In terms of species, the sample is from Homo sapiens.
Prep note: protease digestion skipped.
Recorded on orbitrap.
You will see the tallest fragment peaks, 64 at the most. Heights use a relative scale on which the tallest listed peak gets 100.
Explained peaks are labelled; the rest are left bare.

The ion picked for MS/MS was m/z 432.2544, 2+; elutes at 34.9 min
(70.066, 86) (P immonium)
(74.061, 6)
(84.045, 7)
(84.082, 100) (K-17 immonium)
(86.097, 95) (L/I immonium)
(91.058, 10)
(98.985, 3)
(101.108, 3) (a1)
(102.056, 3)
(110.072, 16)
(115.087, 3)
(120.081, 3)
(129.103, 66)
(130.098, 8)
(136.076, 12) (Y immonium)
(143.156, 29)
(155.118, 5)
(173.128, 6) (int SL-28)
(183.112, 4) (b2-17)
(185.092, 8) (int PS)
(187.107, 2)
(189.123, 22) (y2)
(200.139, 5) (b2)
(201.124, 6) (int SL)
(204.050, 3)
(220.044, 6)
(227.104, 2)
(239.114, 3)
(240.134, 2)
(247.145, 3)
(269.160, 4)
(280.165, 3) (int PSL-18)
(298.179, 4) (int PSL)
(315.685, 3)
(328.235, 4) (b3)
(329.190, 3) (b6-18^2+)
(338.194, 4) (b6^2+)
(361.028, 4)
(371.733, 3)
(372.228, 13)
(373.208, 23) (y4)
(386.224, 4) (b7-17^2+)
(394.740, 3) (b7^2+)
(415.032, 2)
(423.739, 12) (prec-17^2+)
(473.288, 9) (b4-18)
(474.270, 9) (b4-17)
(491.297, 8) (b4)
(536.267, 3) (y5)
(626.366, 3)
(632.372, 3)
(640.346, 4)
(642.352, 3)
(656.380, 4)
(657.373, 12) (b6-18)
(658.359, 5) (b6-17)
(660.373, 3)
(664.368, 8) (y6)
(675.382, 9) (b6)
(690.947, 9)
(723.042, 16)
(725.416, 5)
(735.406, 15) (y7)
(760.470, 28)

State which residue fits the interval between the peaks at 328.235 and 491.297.
The step is 163.062; tyrosine (Y) has residue mass 163.063 and matches it.

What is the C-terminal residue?
Glycine, symbol G.

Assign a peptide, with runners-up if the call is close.
KAKYPSLG
Probability: 0.99